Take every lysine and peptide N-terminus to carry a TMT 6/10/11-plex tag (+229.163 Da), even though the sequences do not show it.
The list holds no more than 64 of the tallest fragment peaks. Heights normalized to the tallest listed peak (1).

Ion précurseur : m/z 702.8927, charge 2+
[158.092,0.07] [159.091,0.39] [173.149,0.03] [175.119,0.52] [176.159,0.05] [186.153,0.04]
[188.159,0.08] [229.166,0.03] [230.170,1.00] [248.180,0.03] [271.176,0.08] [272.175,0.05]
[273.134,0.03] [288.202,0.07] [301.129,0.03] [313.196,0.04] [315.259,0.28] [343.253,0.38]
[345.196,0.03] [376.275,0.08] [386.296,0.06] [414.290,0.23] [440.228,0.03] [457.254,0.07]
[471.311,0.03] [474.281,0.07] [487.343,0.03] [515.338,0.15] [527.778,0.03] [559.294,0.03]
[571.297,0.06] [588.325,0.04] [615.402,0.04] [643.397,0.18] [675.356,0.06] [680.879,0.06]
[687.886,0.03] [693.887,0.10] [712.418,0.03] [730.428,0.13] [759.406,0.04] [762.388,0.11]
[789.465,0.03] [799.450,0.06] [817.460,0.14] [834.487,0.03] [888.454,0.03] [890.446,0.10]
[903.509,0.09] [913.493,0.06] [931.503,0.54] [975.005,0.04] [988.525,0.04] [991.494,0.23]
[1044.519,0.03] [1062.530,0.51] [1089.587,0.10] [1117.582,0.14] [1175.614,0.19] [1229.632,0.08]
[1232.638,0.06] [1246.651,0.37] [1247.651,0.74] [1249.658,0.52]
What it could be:
#1 LATQSSNWIR [99%]
Elemental formula: C59[13C]4H102N17[15N]O18 | Monoisotopic mass: 1403.7724 Da | Precursor mass error: -1.1 ppm | Intensity explained: 69% | Bonds covered: 9 of 9 | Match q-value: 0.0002 | From protein: Nicotinamide-nucleotide adenylyltransferase (Nmnat, Q9VC03) | Species: Drosophila melanogaster
Explained peaks: {"230.170": "tag ion", "931.503": "b7", "175.119": "y1", "1062.530": "y9", "159.091": "Imm-W", "343.253": "b1", "315.259": "a1", "414.290": "b2", "991.494": "y8", "643.397": "b4", "515.338": "b3", "817.460": "b6", "1117.582": "b8", "730.428": "b5", "762.388": "y6", "1089.587": "a8", "890.446": "y7", "693.887": "p-H2O++", "903.509": "a7", "271.176": "y2-NH3", "474.281": "y3", "288.202": "y2", "457.254": "y3-NH3", "158.092": "y1-NH3", "799.450": "b6-H2O", "913.493": "b7-H2O", "571.297": "y4-NH3", "675.356": "y5", "386.296": "a2", "588.325": "y4", "615.402": "a4", "1044.519": "y9-H2O", "712.418": "b5-H2O", "273.134": "internal NW-CO", "487.343": "a3", "789.465": "a6", "301.129": "internal NW"}

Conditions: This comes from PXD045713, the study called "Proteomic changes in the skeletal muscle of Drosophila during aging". The sample under study is from Drosophila melanogaster. Conditions of this sample: run type: fraction series; strain: w1118; material: thorax (skeletal muscle), male; mixed conditions: age 1 week and 8 weeks; fraction: 2. Proteolysis: trypsin. Spectra were acquired by HCD fragmentation; the instrument was Orbitrap Fusion.